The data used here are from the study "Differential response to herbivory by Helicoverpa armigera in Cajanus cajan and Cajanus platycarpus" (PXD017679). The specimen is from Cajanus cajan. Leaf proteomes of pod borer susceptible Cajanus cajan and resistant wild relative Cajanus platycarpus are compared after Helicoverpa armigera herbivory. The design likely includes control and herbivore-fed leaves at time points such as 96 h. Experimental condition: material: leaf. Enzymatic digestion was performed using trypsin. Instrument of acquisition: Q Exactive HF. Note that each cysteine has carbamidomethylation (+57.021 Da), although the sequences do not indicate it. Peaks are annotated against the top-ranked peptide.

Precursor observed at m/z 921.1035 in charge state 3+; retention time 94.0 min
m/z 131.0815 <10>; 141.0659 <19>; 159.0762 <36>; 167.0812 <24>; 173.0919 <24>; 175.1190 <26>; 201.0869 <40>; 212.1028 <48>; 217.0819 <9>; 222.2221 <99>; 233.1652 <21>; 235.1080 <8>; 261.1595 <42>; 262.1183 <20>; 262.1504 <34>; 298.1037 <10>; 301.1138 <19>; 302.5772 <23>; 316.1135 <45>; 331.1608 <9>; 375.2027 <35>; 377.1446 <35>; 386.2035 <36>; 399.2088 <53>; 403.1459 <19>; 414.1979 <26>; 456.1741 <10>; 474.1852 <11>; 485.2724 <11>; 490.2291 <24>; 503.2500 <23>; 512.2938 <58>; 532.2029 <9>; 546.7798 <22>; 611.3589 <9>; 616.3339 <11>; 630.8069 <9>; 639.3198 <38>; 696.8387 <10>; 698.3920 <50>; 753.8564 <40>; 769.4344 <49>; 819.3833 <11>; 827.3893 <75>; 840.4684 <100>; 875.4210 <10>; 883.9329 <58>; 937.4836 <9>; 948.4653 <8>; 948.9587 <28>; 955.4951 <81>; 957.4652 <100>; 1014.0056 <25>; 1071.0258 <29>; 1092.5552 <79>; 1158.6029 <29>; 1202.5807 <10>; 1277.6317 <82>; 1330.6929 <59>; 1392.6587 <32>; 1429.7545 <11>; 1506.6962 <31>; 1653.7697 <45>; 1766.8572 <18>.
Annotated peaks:
175.1190 → y1 +R
262.1504 → y2 +S
399.2088 → y3 +H
512.2938 → y4 +L
611.3589 → y5 +V
698.3920 → y6 +S
769.4344 → y7 +A
840.4684 → y8 +A
955.4951 → y9 +D
1092.5552 → y10 +H
546.7798 → y10²⁺
1277.6317 → y12 +GQ
639.3198 → y12²⁺
1392.6587 → y13 +D
696.8387 → y13²⁺
1506.6962 → y14 +N
753.8564 → y14²⁺
1653.7697 → y15 +F
827.3893 → y15²⁺
1766.8572 → y16 +L
883.9329 → y16²⁺
957.4652 → y17²⁺ +F
1014.0056 → y18²⁺ +L
1071.0258 → y19²⁺ +N
159.0762 → b2 +AS
474.1852 → b5 +AED
937.4836 → y9-H2O
630.8069 → y12-NH3²⁺
875.4210 → y16-NH3²⁺
948.4653 → y17-H2O²⁺
948.9587 → y17-NH3²⁺
141.0659 → b2-H2O
212.1028 → b3-H2O
456.1741 → b5-H2O
131.0815 → a2
173.0919 → AE-CO internal
201.0869 → AE internal
233.1652 → LF-CO internal
261.1595 → LF internal
262.1183 → FN internal
298.1037 → AED-H2O internal
301.1138 → DGQ internal
316.1135 → AED internal
375.2027 → FNL internal
377.1446 → DFN internal
403.1459 → SAED internal
490.2291 → DFNL internal
What it could be:
#1 ASAEDFNLFLFNDGQHDAASVLHSR (secure)
Modifications: none | Molecular formula: C121H177N35O40 | Monoisotopic mass: 2760.2892 Da | Explained intensity: 80% | Protein match: Alpha-1,4 glucan phosphorylase (KK1_015613, A0A151SZD7) | Position in protein: 255-279 | Protein's organism: Cajanus cajan | Stretches of unproven order: A1-S2, A3-D5, G14-Q15